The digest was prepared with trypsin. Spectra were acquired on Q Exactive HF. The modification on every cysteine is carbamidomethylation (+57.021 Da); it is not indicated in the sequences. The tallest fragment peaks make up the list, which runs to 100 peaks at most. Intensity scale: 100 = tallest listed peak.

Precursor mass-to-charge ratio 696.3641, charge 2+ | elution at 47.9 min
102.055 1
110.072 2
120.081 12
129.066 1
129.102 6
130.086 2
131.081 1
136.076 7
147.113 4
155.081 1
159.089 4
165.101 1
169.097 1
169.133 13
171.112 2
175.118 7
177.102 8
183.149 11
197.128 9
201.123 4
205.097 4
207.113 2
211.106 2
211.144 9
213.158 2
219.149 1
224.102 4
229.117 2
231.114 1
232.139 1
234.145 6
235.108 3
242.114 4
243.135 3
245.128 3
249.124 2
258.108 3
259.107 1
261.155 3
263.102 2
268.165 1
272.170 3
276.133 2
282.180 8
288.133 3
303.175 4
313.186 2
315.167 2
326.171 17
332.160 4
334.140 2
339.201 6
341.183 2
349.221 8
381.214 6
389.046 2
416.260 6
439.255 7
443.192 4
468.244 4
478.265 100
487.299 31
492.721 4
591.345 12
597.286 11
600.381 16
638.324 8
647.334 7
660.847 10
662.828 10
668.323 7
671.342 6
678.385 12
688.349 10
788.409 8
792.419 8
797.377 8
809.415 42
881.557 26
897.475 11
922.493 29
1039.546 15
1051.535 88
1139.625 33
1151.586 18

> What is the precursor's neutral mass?
1390.714 Da [(m/z − 1.00728) × 2].

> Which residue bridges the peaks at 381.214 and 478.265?
The distance between the peaks is 97.051, which fits the residue mass of proline (P), 97.053.

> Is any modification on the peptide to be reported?
No.

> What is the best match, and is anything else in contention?
GSPVELMSLPFSK 99%

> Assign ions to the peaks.
ion	m/z
y_1	147.113
y_2	234.145
y_3	381.214
y_4	478.265
y_5	591.345
y_6	678.385
y_7	809.415
y_8	922.493
y_9	1051.535
b_3	242.114
b_4	341.183
y_1-18	129.102
y_1-17	130.086
b_3-18	224.102
a_4	313.186
internal PV-28	169.133
internal LP-28	183.149
internal PV	197.128
internal SL	201.123
internal FS-28	207.113
internal VE-18	211.106
internal LP	211.144
internal VE	229.117
internal FS	235.108
internal EL	243.135
internal PF	245.128
internal PVE	326.171
internal PFS	332.160
internal PVEL	439.255
immonium E	102.055
immonium F	120.081

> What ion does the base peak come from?
m/z 478.265 is assigned as y_4, that is, the last 4 residues (PFSK), charge 1+.

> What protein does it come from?
Homoserine kinase (PPAR00522_LOCUS14099, A0A7S0V4A6, Polytomella parva), residues 203 to 215.

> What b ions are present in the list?
b3 and b4.